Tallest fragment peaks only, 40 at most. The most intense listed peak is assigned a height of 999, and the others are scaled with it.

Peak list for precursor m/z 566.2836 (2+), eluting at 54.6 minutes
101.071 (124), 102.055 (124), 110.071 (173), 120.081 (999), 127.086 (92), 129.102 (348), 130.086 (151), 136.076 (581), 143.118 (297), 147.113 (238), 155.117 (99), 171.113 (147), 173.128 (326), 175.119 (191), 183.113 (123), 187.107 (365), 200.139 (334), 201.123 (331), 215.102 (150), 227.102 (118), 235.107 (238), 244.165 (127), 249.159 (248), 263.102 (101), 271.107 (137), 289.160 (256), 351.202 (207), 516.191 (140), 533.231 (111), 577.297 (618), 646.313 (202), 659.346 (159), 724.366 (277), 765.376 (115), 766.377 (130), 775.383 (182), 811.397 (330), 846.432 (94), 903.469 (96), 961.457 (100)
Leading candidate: GLDSLLEDNR (99%)
PTMs: none; Chemical formula: C46H78N14O19; Monoisotopic mass: 1130.5568 Da; Explained intensity: 17%; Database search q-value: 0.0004; Precursor neutral mass: 1130.553 Da; Order not shown by the fragments: G1-L2, S4-L5, E7-D8
Annotation: {"102.055": "immonium E", "143.118": "a2", "171.113": "b2", "175.119": "y1", "289.160": "y2", "533.231": "y4", "646.313": "y5", "846.432": "y7", "961.457": "y8"}

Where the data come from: Species: Drosophila melanogaster. Peptides were generated by digestion with trypsin. Data were collected with HCD fragmentation on Q Exactive.